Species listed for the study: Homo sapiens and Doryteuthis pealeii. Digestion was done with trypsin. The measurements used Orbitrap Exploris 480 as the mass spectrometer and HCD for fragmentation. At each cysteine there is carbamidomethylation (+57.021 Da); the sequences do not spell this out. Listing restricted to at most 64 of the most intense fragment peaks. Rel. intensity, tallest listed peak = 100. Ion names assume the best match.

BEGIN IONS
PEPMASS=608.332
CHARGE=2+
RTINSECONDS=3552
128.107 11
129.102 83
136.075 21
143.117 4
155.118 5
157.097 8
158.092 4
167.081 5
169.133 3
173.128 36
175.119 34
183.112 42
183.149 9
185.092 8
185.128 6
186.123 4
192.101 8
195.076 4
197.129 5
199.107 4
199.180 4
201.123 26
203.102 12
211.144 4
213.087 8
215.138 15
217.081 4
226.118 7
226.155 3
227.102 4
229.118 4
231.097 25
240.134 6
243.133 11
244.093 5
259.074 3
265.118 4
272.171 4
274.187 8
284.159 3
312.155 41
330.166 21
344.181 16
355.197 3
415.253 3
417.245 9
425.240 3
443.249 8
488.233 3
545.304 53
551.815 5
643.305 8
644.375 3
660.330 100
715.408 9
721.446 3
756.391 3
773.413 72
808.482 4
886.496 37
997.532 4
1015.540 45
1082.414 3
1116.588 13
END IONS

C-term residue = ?
Arginine, i.e. R.

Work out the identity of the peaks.
175.119: y1 +R; 417.245: y3 +LE; 545.304: y4 +Q; 660.330: y5 +D; 773.413: y6 +I; 886.496: y7 +L; 1015.540: y8 +E; 1116.588: y9 +T; 201.123: b2 +VT; 330.166: b3 +E; 443.249: b4 +L; 158.092: y1-NH3; 643.305: y5-NH3; 756.391: y6-NH3; 997.532: y8-H2O; 183.112: b2-H2O; 312.155: b3-H2O; 425.240: b4-H2O; 173.128: a2; 415.253: a4; 203.102: int. TE-CO; 213.087: int. TE-H2O; 215.138: int. EL-CO; 229.118: int. ID; 231.097: int. TE; 243.133: int. EL; 244.093: int. DQ; 344.181: int. TEL

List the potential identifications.
VTELIDQLER [99%]

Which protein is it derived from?
60 kDa neurofilament protein (Q01240, Doryteuthis pealeii), residues 171 to 180; the same sequence is also encoded elsewhere (other genes: 2).

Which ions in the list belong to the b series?
b2, b3 and b4.

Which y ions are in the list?
y1, y3, y4, y5, y6, y7, y8 and y9.